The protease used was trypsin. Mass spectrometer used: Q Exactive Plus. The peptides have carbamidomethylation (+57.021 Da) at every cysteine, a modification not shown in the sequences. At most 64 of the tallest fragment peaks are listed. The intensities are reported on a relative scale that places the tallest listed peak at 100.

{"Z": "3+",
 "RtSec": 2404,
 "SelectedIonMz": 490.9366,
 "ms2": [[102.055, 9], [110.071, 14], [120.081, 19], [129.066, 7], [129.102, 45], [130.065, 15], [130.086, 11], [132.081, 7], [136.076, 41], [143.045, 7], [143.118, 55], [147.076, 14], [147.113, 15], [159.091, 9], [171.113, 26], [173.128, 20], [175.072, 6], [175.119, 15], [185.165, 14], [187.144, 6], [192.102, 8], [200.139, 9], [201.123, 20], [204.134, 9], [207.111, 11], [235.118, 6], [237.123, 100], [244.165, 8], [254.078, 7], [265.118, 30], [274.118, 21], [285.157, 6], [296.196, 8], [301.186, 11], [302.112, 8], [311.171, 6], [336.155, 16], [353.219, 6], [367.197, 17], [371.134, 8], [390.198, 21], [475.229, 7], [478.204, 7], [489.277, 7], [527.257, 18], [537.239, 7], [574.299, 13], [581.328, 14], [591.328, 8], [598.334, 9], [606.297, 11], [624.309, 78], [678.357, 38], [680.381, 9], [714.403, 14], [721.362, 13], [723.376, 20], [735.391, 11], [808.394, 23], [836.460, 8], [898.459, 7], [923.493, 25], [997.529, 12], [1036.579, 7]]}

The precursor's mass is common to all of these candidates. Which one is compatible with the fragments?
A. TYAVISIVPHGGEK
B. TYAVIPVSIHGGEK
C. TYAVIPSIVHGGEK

Answer: A (TYAVISIVPHGGEK). Matched b and y ions: 10 for A, 8 for B and 8 for C.

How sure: 99%
Peak annotations:
147.113	y1
390.198	y4
527.257	y5
624.309	y6
723.376	y7
836.460	y8
923.493	y9
1036.579	y10
265.118	b2
336.155	b3
129.102	y1-H2O
130.086	y1-NH3
606.297	y6-H2O
237.123	a2
143.118	internal AV-CO
171.113	internal AV
173.128	internal IS-CO
201.123	internal IS
235.118	internal PH
478.204	internal PHGGE
102.055	immonium E
110.071	immonium H
136.076	immonium Y